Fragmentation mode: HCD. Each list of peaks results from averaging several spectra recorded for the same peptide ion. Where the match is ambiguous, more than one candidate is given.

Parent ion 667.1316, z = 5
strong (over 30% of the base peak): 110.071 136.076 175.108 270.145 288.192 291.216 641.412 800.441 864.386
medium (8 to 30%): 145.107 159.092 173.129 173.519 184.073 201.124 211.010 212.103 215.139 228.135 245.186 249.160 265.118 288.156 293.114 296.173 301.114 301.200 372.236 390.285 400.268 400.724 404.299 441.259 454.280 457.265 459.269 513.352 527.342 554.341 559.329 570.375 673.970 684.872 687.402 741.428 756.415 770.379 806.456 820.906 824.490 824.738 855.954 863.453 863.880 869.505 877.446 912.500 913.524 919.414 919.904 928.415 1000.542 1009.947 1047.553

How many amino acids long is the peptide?
Number of residues: 26.

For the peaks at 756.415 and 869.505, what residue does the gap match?
Between the peaks lies a gap of 113.090, matching leucine or isoleucine (L/I), for which the residue mass is 113.084.

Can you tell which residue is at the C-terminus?
It is lysine (K).

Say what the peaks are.
291.216: y1+
390.285: y2+
527.342: y3+
756.415: y5+
869.505: y6+
1000.542: y7+
928.415: y14++
1009.947: y15++
372.236: b2+
459.269: b3+
800.441: b6+
913.524: b7+
919.414: y14-H2O++
919.904: y14-NH3++
441.259: b3-H2O+
554.341: b4-H2O+
270.145: internal ISS-H2O
288.156: internal ISS
110.071: imm H
136.076: imm Y
145.107: tag ion

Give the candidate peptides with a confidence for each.
[+144.1021]-NISLNNIISSLYEGC[+57.0215]ENEHMLNDHVK[+144.1021]
Confidence: 99%
Lower-ranked matches: n/a

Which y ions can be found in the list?
y1, y2, y3, y5, y6, y7, y14 and y15.

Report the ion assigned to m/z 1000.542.
m/z 1000.542 is y7+: the last 7 residues (MLNDHVK), charge 1+.

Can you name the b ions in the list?
b2, b3, b6 and b7.